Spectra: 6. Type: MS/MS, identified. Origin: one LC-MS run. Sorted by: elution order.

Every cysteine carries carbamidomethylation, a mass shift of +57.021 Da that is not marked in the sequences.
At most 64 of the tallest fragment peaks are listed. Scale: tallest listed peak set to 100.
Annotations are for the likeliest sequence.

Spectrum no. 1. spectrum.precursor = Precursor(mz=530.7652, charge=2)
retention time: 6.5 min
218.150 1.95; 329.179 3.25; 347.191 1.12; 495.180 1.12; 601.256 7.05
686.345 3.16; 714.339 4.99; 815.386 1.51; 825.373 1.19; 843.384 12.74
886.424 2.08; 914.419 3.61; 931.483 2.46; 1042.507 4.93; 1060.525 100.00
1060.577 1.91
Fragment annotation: y2 218.150, y3-18 329.179, y3 347.191, b5 601.256, a6 686.345, b6 714.339, a7 815.386, b7-18 825.373, b7 843.384, a8 886.424, b8 914.419, y8 931.483, precursor 1060.525
Best match: EREDAIEAK - very high, 99%
Modified residues: none
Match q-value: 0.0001

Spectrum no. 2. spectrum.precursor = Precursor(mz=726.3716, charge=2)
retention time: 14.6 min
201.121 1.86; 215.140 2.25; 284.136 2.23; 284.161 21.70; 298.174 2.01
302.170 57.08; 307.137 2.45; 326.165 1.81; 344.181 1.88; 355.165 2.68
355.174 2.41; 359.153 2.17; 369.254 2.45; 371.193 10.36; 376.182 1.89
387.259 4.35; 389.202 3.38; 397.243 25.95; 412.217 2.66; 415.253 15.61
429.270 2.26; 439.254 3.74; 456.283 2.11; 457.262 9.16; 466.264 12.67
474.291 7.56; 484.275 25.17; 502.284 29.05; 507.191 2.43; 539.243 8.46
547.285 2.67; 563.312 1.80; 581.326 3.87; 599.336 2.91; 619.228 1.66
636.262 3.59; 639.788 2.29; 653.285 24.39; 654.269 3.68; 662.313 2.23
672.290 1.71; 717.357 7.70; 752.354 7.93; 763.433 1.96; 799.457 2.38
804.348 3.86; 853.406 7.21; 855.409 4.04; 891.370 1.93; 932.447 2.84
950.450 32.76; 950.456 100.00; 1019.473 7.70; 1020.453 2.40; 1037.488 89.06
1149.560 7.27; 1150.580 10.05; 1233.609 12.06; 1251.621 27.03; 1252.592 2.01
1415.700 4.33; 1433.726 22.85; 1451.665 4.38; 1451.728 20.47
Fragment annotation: b2 201.121, internal IT 215.140, b3-18 284.161, internal LSP 298.174, b3 302.170, y3-17 359.153, y3 376.182, a4 387.259, b4-18 397.243, internal PTVN 412.217, b4 415.253, a5 474.291, b5-18 484.275, b5 502.284, y4 539.243, b6-18 581.326, b6 599.336, y5-17 636.262, y5 653.285, precursor-18(2+) 717.357, y6 752.354, b8 799.457, y7 853.406, y8-18 932.447, y8 950.456, y9-18 1019.473, y9-17 1020.453, y9 1037.488, y10 1150.580, y11-18 1233.609, y11 1251.621, precursor 1451.728
Best match: SITLSPTVNYNDK - very high, 99%
Modified residues: none
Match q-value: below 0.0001

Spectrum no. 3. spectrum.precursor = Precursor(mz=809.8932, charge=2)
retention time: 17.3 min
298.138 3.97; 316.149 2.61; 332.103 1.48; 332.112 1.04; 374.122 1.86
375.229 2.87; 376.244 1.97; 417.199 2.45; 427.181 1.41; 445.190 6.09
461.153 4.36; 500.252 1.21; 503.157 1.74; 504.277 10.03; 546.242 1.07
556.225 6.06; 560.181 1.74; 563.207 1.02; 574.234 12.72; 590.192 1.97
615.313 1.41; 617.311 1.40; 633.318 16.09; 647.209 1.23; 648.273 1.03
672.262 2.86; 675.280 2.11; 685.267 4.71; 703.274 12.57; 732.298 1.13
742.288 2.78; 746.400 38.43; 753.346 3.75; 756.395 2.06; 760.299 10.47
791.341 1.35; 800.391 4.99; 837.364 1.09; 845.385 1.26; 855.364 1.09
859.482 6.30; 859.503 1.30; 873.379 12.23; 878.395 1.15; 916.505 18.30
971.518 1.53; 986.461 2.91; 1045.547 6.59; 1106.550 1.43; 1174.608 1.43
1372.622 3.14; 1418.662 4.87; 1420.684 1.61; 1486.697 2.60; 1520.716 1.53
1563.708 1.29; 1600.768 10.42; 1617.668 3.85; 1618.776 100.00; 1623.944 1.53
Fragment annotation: b3-18 298.138, b3 316.149, y3 375.229, a4 417.199, b4-18 427.181, b4 445.190, internal SDEE 461.153, internal DEEE 503.157, y4 504.277, a5 546.242, b5-18 556.225, b5 574.234, y5-18 615.313, y5 633.318, a6 675.280, b6-18 685.267, b6 703.274, a7 732.298, b7-18 742.288, y6 746.400, y13(2+) 753.346, b7 760.299, a8 845.385, b8-18 855.364, y7 859.482, b8 873.379, y8 916.505, b9 986.461, y9 1045.547, y12 1418.662, precursor 1618.776
Best match: LSDEEEGILEESIR - very high, 99%
Modified residues: none
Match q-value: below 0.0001

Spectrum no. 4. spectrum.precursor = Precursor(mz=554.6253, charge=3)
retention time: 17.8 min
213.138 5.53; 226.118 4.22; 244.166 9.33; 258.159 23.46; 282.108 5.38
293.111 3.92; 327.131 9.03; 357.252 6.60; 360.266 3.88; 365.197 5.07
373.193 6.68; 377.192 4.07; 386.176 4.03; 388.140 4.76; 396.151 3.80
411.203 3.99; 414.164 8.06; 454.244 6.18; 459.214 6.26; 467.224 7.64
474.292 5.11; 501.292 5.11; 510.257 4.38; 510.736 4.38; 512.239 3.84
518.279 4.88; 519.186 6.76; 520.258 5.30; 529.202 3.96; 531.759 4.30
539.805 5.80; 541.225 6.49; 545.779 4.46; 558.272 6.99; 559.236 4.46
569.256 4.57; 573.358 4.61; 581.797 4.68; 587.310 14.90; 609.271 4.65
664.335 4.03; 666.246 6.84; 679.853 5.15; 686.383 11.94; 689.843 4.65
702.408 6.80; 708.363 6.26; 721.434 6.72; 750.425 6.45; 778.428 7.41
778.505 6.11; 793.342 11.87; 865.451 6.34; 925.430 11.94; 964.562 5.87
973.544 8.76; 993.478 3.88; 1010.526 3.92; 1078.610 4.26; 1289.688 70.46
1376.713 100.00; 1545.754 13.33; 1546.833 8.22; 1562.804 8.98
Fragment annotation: y2 244.166, a2 258.159, internal PDN 327.131, y3 357.252, internal HVQ 365.197, b3 373.193, internal SPDN 414.164, internal PDNLE 569.256, y12-18(2+) 679.853, y6 721.434, y11 1289.688, y12 1376.713, y13-17 1545.754, y13 1562.804
Best match: VWSPDNLEHVQLPK - high, 90%
Modified residues: none
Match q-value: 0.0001

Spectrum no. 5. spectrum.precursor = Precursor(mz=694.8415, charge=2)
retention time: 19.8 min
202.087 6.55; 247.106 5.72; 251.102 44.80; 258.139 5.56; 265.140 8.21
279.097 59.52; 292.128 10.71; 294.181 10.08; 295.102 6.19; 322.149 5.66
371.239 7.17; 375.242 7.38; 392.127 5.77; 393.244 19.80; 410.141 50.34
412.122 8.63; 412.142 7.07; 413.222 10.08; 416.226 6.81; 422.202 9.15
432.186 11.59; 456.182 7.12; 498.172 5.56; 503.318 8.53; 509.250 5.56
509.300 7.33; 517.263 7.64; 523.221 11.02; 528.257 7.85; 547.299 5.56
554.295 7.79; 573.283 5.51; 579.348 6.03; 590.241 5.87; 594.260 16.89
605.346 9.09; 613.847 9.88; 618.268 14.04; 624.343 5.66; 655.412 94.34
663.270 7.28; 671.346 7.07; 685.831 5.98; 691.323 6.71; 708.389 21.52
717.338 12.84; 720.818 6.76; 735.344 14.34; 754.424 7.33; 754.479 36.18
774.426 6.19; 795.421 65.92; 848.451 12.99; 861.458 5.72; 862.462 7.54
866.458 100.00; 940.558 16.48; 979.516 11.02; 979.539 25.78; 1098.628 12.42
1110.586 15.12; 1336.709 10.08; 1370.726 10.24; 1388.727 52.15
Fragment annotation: a2 251.102, b2 279.097, y2 294.181, b3-18 392.127, y3 393.244, b3 410.141, b4 523.221, y5 579.348, b5 594.260, b6-18 663.270, precursor-18(2+) 685.831, y6 708.389, y7 795.421, y8-18 848.451, y8 866.458, y9 979.539, y10 1110.586
Best match: DYMLASESVVFK - very high, 99%
Modified residues: none
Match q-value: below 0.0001
Likely co-fragmented peptide: YQGTWVPLNIAK, charge 2, m/z 695.38; its peaks: b2 292.128, y6 655.412, b6 735.344, y7 754.479, y8 940.558, y10 1098.628

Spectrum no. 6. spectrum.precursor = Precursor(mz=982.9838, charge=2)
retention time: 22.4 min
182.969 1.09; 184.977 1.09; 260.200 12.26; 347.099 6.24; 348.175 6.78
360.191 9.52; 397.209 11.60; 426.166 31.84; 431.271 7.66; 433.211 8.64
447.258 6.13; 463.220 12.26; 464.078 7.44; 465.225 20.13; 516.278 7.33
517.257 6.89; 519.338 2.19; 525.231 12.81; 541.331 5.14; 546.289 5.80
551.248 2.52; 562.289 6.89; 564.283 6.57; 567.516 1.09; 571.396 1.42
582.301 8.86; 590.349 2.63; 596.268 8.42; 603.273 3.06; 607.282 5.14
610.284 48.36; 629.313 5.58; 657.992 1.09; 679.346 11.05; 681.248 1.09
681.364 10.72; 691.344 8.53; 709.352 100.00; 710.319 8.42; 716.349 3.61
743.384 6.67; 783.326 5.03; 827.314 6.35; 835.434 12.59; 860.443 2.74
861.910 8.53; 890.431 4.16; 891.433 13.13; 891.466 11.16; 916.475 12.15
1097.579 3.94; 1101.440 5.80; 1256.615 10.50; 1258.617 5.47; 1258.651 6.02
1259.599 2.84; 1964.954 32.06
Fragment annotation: y2 260.200, internal YDF 426.166, b4 463.220, internal YDFV 525.231, y5-18 541.331, b5 610.284, b6-18 691.344, b6 709.352, y8 916.475, y11 1256.615, precursor 1964.954
Best match: ALYDFVPENPEMEVALK - high, 90%
Modified residues: none
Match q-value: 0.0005

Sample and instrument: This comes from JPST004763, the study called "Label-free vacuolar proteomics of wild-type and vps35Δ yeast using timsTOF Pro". Taxon: Saccharomyces cerevisiae. Vacuoles were isolated from wild-type and vps35 deletion Saccharomyces cerevisiae grown to stationary phase and analysed by label-free proteomics. The aim was to identify retromer cargoes that accumulate in vacuoles when the retromer subunit Vps35 is missing. Experimental condition: strain: BY4741; material: isolated vacuoles; genotype: vps35 deletion; time: stationary phase. The enzyme used for digestion was trypsin. Acquisition instrument: timsTOF Pro.